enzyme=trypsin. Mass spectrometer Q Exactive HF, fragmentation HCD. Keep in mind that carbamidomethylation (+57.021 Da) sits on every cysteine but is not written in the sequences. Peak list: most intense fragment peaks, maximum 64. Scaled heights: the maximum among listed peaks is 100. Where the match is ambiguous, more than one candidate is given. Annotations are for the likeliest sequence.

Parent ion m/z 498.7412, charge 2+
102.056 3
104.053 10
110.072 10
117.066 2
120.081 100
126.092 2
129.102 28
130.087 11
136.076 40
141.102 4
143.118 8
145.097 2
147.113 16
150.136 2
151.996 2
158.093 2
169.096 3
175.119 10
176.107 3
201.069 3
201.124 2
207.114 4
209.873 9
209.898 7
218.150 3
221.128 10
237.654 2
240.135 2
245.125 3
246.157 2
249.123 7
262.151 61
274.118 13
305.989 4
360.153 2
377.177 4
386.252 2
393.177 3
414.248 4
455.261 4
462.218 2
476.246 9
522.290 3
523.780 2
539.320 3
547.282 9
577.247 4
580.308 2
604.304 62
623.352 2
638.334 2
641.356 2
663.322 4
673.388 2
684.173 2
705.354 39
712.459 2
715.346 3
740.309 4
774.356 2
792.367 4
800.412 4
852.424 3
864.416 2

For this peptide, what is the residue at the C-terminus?
That is arginine (R).

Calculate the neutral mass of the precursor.
M = (m/z − 1.00728) × 2 = 995.468 Da.

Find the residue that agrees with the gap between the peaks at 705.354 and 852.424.
The observed gap, 147.070, agrees with the residue mass of phenylalanine (F), 147.068.

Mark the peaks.
a2 at 117.066 | Imm-F at 120.081 | y1-NH3 at 158.093 | y1 at 175.119 | internal FT-CO at 221.128 | y2-NH3 at 245.125 | internal FT at 249.123 | y2 at 262.151 | b3-H2O at 274.118 | y3-NH3 at 360.153 | y3 at 377.177 | b4 at 393.177 | y4 at 476.246 | y5 at 547.282 | y6 at 604.304 | y7 at 705.354 | y8 at 852.424

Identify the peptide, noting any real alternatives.
1) GSFTGAVDSR | 99%

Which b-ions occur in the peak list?
b4.